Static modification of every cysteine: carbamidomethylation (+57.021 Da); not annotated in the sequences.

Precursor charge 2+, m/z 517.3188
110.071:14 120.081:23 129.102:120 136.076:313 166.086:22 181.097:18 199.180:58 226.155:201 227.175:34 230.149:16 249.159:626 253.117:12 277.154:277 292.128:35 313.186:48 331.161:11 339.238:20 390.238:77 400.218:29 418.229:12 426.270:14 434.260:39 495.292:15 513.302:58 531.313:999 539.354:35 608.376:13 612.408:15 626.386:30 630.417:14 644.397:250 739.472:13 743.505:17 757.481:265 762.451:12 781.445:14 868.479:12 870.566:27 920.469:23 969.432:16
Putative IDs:
- YIIIPKSSL [99%]
Calculated monoisotopic mass: 1032.6219 Da | Precursor mass error: +1.1 ppm | Share of listed intensity explained: 88% | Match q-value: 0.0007
Ions assigned:
| m/z | ion |
|---|---|
| 434.26 | y4 |
| 531.31 | y5 |
| 644.40 | y6 |
| 757.48 | y7 |
| 870.57 | y8 |
| 277.15 | b2 |
| 390.24 | b3 |
| 513.30 | y5-H2O |
| 626.39 | y6-H2O |
| 739.47 | y7-H2O |
| 249.16 | a2 |
| 199.18 | internal II-CO |
| 226.16 | internal PK |
| 227.18 | internal II |
| 313.19 | internal PKS |
| 339.24 | internal IPK |
| 400.22 | internal PKSS |
| 426.27 | internal IPKS |
| 136.08 | Y immonium |

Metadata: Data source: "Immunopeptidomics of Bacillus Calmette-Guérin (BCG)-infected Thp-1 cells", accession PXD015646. Conditions of this sample: organism: Homo sapiens infected with Mycobacterium bovis BCG; strain: THP-1; material: macrophage-like cells (PMA-differentiated); treatment: infection with BCG-GFP; extract: HLA class I-bound peptides (W6/32 immunoprecipitation); fraction: pooled even HPLC fractions. Was there a digestion step? No, the peptides were measured without protease treatment. These spectra were measured on Orbitrap Fusion Lumos.